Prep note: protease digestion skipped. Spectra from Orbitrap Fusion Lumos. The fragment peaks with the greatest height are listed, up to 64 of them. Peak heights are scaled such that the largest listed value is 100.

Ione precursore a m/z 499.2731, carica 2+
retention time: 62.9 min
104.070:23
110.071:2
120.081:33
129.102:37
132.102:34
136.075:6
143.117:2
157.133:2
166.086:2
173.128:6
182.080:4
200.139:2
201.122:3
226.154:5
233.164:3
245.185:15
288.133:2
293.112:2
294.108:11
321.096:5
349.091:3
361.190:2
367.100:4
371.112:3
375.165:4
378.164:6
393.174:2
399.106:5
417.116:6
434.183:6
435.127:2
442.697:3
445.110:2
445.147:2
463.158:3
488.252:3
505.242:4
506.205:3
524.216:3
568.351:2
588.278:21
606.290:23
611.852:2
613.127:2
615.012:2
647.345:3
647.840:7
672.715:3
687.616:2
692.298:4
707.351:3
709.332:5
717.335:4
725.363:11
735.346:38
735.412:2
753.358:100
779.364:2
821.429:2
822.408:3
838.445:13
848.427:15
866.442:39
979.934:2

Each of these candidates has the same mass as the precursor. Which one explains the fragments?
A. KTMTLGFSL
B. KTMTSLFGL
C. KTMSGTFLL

Choice C (KTMSGTFLL). Looking at matched b and y ions, we get 3 for A, 3 for B and 7 for C.

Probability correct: 0.99
Peak assignments:
  132.102 y1
  245.185 y2
  361.190 b3
  505.242 b5
  606.290 b6
  753.358 b7
  866.442 b8
  588.278 b6-H2O
  735.346 b7-H2O
  848.427 b8-H2O
  725.363 a7
  838.445 a8
  393.174 int SGTF
  120.081 imm. F